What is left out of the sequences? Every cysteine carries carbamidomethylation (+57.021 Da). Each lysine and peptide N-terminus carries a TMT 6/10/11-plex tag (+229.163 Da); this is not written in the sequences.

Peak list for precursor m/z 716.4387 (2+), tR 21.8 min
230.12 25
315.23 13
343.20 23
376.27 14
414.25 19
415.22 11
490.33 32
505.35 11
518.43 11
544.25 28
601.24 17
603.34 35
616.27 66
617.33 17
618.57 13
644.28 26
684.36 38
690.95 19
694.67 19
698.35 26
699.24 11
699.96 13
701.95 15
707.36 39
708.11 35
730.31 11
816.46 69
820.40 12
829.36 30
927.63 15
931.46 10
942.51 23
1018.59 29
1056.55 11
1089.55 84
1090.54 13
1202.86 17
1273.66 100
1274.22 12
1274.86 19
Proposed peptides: {"IASDNVLGGK": "99%"}
Mods: only the fixed ones
Formula: C57[13C]8H112N14[15N]2O19
Calculated mass: 1430.8499 Da
Explained intensity: 52%
Bond coverage: 8 of 9
Neutral mass: 1430.863 Da
Peptide ends: one end was not made by the enzyme
Stretches of unproven order: none
Peaks accounted for:
y1 376.27
y3 490.33
y4 603.34
y6 816.46
y7 931.46
y8 1018.59
y9 1089.55
b1 343.20
b2 414.25
b4 616.27
b5 730.31
b6 829.36
b7 942.51
b9 1056.55
a1 315.23
p-H2O++ 707.36
b4 M+1 617.33
y9 M+1 1090.54

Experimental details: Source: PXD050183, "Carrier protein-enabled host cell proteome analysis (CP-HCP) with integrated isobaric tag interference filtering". The material is from Escherichia coli. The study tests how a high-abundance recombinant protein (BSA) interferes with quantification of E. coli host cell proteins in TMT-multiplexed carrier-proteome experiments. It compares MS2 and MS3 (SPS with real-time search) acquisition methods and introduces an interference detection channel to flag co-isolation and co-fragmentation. Experimental condition: strain: DH5-alpha; material: cell lysate digest; medium: LB broth. The protein sample was treated with trypsin for digestion. The mass spectrometer used was Orbitrap Fusion, with CID as the fragmentation method. Low-resolution MS/MS; allow 0.5 m/z on fragment masses.